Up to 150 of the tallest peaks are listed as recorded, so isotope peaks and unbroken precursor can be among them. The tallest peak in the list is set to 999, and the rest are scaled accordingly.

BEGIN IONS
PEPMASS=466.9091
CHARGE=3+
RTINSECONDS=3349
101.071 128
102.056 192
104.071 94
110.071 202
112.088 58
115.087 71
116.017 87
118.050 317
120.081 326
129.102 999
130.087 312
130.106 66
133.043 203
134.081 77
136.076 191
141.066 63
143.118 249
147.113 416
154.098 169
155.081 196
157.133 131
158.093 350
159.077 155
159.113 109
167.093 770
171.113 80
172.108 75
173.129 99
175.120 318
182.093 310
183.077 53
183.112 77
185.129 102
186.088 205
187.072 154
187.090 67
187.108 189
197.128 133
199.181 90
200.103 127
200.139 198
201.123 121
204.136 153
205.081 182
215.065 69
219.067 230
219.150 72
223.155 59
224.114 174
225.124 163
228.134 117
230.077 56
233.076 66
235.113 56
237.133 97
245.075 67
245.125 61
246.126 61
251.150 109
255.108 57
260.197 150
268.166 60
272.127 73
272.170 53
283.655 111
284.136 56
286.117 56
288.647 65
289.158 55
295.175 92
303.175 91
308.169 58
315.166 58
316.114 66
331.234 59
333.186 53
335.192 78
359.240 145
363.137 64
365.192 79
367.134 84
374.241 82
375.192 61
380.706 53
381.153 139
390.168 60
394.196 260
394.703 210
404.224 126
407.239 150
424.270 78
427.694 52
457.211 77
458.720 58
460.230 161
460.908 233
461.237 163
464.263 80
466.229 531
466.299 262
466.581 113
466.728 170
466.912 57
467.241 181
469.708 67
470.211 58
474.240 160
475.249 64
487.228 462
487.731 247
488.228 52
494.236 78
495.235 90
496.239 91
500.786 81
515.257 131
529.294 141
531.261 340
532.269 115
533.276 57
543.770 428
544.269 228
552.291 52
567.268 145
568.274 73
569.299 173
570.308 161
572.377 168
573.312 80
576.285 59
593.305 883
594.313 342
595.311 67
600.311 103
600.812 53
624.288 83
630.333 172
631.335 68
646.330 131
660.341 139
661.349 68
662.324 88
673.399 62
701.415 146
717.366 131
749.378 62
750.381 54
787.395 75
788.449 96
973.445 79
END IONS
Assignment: QAILGEH[+57.0215]PSSFR [highly likely, 90%]
Modified residues: carbamidomethylation on H7 | Error: +0.2 ppm | Cleavages seen: 7 of 11 | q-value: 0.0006 | Source protein: Heterogeneous nuclear ribonucleoprotein L-like (HNRNPLL, Q8WVV9) | Precursor neutral mass: 1397.705 Da | Residues the ladder does not order: Q1-A2, P8-F11
Annotation: a_1 = 101.071; imm E = 102.056; imm H = 110.071; imm R-NH3 = 112.088; imm F = 120.081; y_1-NH3 = 158.093; a_2 = 172.108; y_1 = 175.120; b_2-H2O = 182.093; b_2-NH3 = 183.077; b_2 = 200.103; b_3-H2O = 295.175; internal GEH[+57.0215] = 381.153; y_6²⁺ = 394.196; b_7-H2O²⁺ = 394.703; y_7²⁺ = 458.720; parent-H2O³⁺ = 460.908; parent³⁺ = 466.912; y_8²⁺ = 487.228; y_8²⁺+i = 487.731; y_8²⁺+2i = 488.228; internal LGEH[+57.0215] = 494.236; y_9²⁺ = 543.770; y_9²⁺+i = 544.269; y_5 = 593.305; y_5+i = 594.313; y_5+2i = 595.311; y_10²⁺ = 600.311; y_10²⁺+i = 600.812; y_8 = 973.445

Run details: Sampled organism(s): Homo sapiens. Sample conditions: material: CD4+ T helper cells (TH0 culture); treatment: UV crosslinking; extract: oligo-dT RNA interactome capture eluate, RNase treated. Digested with trypsin. Acquisition: HCD on Q Exactive HF.